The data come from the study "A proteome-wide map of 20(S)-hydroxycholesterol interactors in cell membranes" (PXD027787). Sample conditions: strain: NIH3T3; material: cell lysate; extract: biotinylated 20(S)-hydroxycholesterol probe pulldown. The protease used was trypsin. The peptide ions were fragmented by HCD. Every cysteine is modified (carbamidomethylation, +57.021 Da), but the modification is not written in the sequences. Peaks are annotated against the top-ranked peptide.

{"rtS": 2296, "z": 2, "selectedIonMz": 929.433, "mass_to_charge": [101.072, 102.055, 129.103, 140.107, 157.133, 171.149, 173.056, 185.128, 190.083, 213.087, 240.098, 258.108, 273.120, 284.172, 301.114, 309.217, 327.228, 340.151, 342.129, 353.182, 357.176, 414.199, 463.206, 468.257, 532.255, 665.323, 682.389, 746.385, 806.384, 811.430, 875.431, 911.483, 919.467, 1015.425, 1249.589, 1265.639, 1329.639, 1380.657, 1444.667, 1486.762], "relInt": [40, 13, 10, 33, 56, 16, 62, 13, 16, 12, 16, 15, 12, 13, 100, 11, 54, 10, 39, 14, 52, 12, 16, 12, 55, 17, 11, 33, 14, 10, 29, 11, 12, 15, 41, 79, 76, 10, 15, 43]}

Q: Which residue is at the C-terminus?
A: Lysine, i.e. K.

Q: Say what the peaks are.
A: y2 (284.172); y4 (532.255); y6 (746.385); y7 (875.431); y11 (1329.639); y11^2 (665.323); y12 (1444.667); b1 (173.056); b2 (301.114); b3 (414.199); y1-H2O (129.103); y4-CH4SO (468.257); y6-CH4SO (682.389); y7-CH4SO (811.430); y11-CH4SO (1265.639); y12-CH4SO (1380.657); a2 (273.120); int. PDE (342.129); int. QLD (357.176); immonium Q (101.072); immonium E (102.055)

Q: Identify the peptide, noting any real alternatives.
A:
- [+43.0058]-EQLDPDELETITM[+15.9949]HK (85%)
- another sequence or form (15%)

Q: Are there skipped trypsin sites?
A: None present.

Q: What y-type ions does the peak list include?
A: y2, y4, y6, y7, y11 and y12.

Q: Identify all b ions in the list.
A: b1, b2 and b3.

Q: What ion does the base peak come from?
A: m/z 301.114 represents b2, namely the first 2 residues (EQ), charge 1+.